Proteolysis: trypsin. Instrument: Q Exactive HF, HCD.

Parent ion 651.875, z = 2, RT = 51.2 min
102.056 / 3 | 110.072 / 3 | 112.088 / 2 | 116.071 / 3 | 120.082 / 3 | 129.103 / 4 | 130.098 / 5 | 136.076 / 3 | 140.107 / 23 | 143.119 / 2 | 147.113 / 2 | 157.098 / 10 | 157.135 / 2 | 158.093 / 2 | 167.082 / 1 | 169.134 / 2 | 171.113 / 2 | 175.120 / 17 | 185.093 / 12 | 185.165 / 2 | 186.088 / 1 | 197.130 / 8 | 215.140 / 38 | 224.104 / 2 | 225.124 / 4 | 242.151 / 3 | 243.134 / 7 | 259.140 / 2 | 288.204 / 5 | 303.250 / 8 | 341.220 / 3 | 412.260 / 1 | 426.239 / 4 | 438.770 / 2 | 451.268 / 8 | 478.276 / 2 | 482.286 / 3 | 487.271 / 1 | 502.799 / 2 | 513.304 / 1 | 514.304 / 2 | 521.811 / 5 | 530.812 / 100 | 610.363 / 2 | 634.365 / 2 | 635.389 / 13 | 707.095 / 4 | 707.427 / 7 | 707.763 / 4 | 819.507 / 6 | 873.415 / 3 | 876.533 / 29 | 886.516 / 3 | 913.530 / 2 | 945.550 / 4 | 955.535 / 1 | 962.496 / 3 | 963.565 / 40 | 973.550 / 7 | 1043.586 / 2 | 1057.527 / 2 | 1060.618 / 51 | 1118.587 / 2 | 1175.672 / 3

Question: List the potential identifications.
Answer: ELPSGK(prop)K(prop)YLR [high, 90%]

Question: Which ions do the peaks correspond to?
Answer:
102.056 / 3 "a1" | 110.072 / 3 "unassigned" | 112.088 / 2 "imm R-NH3" | 116.071 / 3 "unassigned" | 120.082 / 3 "unassigned" | 129.103 / 4 "unassigned" | 130.098 / 5 "unassigned" | 136.076 / 3 "imm Y" | 140.107 / 23 "unassigned" | 143.119 / 2 "unassigned" | 147.113 / 2 "unassigned" | 157.098 / 10 "internal PS-CO" | 157.135 / 2 "unassigned" | 158.093 / 2 "y1-NH3" | 167.082 / 1 "internal PS-H2O" | 169.134 / 2 "unassigned" | 171.113 / 2 "unassigned" | 175.120 / 17 "y1" | 185.093 / 12 "internal PS" | 185.165 / 2 "unassigned" | 186.088 / 1 "unassigned" | 197.130 / 8 "unassigned" | 215.140 / 38 "a2" | 224.104 / 2 "unassigned" | 225.124 / 4 "b2-H2O" | 242.151 / 3 "internal GK(prop)" | 243.134 / 7 "b2" | 259.140 / 2 "unassigned" | 288.204 / 5 "y2" | 303.250 / 8 "unassigned" | 341.220 / 3 "unassigned" | 412.260 / 1 "unassigned" | 426.239 / 4 "internal PSGK(prop)" | 438.770 / 2 "y6++" | 451.268 / 8 "y3" | 478.276 / 2 "unassigned" | 482.286 / 3 "y7++" | 487.271 / 1 "unassigned" | 502.799 / 2 "unassigned" | 513.304 / 1 "internal SGK(prop)K(prop)" | 514.304 / 2 "unassigned" | 521.811 / 5 "y8-H2O++" | 530.812 / 100 "y8++" | 610.363 / 2 "unassigned" | 634.365 / 2 "unassigned" | 635.389 / 13 "y4" | 707.095 / 4 "unassigned" | 707.427 / 7 "unassigned" | 707.763 / 4 "unassigned" | 819.507 / 6 "y5" | 873.415 / 3 "unassigned" | 876.533 / 29 "y6" | 886.516 / 3 "unassigned" | 913.530 / 2 "unassigned" | 945.550 / 4 "y7-H2O" | 955.535 / 1 "unassigned" | 962.496 / 3 "unassigned" | 963.565 / 40 "y7" | 973.550 / 7 "unassigned" | 1043.586 / 2 "y8-NH3" | 1057.527 / 2 "unassigned" | 1060.618 / 51 "y8" | 1118.587 / 2 "unassigned" | 1175.672 / 3 "unassigned"

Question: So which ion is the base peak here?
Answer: At m/z 530.812 the ion is y8++, which denotes the last 8 residues (PSGKKYLR), charge 2+.